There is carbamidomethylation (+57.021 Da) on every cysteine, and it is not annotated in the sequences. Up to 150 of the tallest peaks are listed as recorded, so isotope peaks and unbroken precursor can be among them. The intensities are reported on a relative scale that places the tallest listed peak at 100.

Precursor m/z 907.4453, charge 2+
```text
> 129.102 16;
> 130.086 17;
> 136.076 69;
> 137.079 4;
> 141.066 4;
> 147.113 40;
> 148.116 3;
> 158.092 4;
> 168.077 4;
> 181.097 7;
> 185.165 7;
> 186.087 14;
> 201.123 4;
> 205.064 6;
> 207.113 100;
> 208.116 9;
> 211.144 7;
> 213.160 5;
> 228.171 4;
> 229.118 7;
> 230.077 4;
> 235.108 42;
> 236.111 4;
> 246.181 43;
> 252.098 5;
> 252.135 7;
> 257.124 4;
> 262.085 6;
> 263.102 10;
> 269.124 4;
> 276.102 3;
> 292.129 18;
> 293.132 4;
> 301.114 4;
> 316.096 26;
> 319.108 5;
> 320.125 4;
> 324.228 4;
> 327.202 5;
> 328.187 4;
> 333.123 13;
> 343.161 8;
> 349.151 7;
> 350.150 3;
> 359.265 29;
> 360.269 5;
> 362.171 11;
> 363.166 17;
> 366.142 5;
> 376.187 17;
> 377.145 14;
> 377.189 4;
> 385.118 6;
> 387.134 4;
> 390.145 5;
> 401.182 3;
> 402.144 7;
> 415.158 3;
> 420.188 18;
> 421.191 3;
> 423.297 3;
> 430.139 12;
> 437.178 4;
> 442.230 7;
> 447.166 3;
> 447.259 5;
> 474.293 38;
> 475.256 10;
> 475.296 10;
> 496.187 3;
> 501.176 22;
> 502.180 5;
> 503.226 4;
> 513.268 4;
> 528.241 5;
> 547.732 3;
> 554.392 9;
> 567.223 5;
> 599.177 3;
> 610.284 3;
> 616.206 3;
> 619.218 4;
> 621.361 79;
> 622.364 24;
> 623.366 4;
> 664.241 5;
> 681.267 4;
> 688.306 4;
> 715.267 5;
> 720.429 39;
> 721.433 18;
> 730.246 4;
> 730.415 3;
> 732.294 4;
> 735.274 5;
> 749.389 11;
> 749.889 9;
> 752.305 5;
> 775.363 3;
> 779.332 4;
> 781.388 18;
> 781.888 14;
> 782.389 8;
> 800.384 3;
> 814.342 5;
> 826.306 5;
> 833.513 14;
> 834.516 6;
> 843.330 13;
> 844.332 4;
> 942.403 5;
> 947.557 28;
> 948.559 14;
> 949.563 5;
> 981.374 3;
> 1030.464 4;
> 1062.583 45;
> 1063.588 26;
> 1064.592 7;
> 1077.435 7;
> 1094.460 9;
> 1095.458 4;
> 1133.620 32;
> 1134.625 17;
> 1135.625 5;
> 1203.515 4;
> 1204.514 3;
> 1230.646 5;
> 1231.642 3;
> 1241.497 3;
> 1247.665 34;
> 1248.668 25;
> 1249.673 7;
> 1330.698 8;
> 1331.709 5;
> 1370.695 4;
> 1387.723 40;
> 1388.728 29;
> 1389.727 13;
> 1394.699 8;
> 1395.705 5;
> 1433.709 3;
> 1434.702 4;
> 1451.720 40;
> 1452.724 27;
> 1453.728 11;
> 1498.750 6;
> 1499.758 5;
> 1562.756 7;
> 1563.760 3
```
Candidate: AYQGM[+15.9949]NADNLVFDLVK, probability 99%
Modified residues: oxidation on M5 | Formula: C80H124N20O26S | Error: +2.4 ppm | Matched intensity: 82% | Species: Methanothermobacter thermautotrophicus | Observed mass: 1812.876 Da | Cleavage: one end was not made by the enzyme | Order taken from the database: A1-Y2
Peak annotations:
m/z 129.102: y1-H2O
m/z 130.086: y1-NH3
m/z 136.076: Imm-Y
m/z 137.079: Imm-Y isotope
m/z 147.113: y1
m/z 148.116: y1 isotope
m/z 158.092: internal-QG-CO
m/z 185.165: internal-LV-CO
m/z 186.087: internal-QG
m/z 201.123: internal-DL-CO
m/z 205.064: internal-GM[+15.9949]
m/z 207.113: a2
m/z 208.116: a2 isotope
m/z 213.160: internal-LV
m/z 228.171: y2-H2O
m/z 229.118: internal-DL
m/z 230.077: internal-DN
m/z 235.108: b2
m/z 236.111: b2 isotope
m/z 246.181: y2
m/z 262.085: internal-M[+15.9949]N
m/z 263.102: internal-FD
m/z 292.129: internal-YQ
m/z 293.132: internal-YQ isotope
m/z 301.114: internal-NAD
m/z 319.108: internal-GM[+15.9949]N
m/z 327.202: internal-NLV
m/z 328.187: internal-DLV
m/z 333.123: internal-QGM[+15.9949]
m/z 343.161: internal-DNL
m/z 349.151: internal-YQG
m/z 359.265: y3
m/z 360.269: y3 isotope
m/z 362.171: internal-VFD
m/z 363.166: b3
m/z 376.187: internal-FDL
m/z 377.189: internal-FDL isotope
m/z 390.145: internal-GM[+15.9949]NA
m/z 415.158: internal-NADN
m/z 420.188: b4
m/z 421.191: b4 isotope
m/z 442.230: internal-DNLV
m/z 447.166: internal-QGM[+15.9949]N
m/z 474.293: y4
m/z 475.256: internal-LVFD
m/z 475.296: y4 isotope
m/z 496.187: internal-YQGM[+15.9949]
m/z 503.226: b5-CH4SO
m/z 567.223: b5
m/z 621.361: y5
m/z 622.364: y5 isotope
m/z 623.366: y5 2nd isotope
m/z 664.241: b6-NH3
m/z 681.267: b6
m/z 688.306: b7-CH4SO
m/z 720.429: y6
m/z 721.433: y6 isotope
m/z 735.274: b7-NH3
m/z 752.305: b7
m/z 781.388: y14-H2O++
m/z 781.888: y14-H2O++ isotope
m/z 782.389: y14-H2O++ 2nd isotope
m/z 833.513: y7
m/z 834.516: y7 isotope
m/z 947.557: y8
m/z 948.559: y8 isotope
m/z 949.563: y8 2nd isotope
m/z 981.374: b9
m/z 1030.464: b10-CH4SO
m/z 1062.583: y9
m/z 1063.588: y9 isotope
m/z 1064.592: y9 2nd isotope
m/z 1077.435: b10-NH3
m/z 1094.460: b10
m/z 1095.458: b10 isotope
m/z 1133.620: y10
m/z 1134.625: y10 isotope
m/z 1135.625: y10 2nd isotope
m/z 1230.646: y11-NH3
m/z 1231.642: y11-NH3 isotope
m/z 1247.665: y11
m/z 1248.668: y11 isotope
m/z 1249.673: y11 2nd isotope
m/z 1330.698: y12-CH4SO
m/z 1331.709: y12-CH4SO isotope
m/z 1387.723: y13-CH4SO
m/z 1388.728: y13-CH4SO isotope
m/z 1389.727: y13-CH4SO 2nd isotope
m/z 1394.699: y12
m/z 1395.705: y12 isotope
m/z 1433.709: y13-H2O
m/z 1434.702: y13-NH3
m/z 1451.720: y13
m/z 1452.724: y13 isotope
m/z 1453.728: y13 2nd isotope
m/z 1562.756: y14-NH3
m/z 1563.760: y14-NH3 isotope

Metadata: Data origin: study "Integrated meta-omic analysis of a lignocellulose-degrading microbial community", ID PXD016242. Experimental condition: organism: SEM1b microbial consortium (Ruminiclostridium thermocellum, Coprothermobacter proteolyticus, Methanothermobacter thermautotrophicus and others); material: cells from culture; medium: spruce cellulose medium; time: 38 h. Cleavage enzyme: trypsin. Which instrument and fragmentation? Q Exactive and HCD.